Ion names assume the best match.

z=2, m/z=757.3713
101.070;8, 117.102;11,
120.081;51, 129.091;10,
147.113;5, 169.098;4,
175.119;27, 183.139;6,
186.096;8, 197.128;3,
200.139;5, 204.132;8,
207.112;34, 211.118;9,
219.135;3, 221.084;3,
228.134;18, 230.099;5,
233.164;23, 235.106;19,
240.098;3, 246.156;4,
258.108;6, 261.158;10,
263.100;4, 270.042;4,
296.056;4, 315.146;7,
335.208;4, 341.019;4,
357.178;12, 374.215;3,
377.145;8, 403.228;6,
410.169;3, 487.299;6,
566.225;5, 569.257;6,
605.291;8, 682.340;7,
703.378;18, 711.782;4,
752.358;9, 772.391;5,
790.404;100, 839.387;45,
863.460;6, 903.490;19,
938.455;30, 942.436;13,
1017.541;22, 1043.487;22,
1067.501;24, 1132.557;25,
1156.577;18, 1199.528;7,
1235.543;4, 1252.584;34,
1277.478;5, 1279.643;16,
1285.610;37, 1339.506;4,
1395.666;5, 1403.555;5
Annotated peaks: 175.119 [y1 +R], 246.156 [y2 +A], 374.215 [y3 +Q], 487.299 [y4 +L], 703.378 [y6 +SE], 790.404 [y7 +S], 903.490 [y8 +I], 1017.541 [y9 +N], 1132.557 [y10 +D], 1279.643 [y11 +F], 235.106 [b2 +SF], 772.391 [y7-18], 207.112 [a2], 200.139 [internal-NI-28], 228.134 [internal-NI], 377.145 [internal-FDN], 410.169 [internal-FFD], 101.070 [imm(Q)], 120.081 [imm(F)]
First choice: SFFDNISSELQAR, very high, 99%
Theoretical neutral mass: 1512.7209 Da
Share of listed intensity explained: 46%
Cleavages seen: 10 of 12
Order not fixed by the main ion series: S1-F2, S8-E9

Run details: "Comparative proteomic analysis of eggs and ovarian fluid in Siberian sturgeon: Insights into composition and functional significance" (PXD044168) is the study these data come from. The biological source of the sample is Acipenser baerii. The proteins underwent trypsin digestion. Instrument for these spectra: Orbitrap Exploris 480.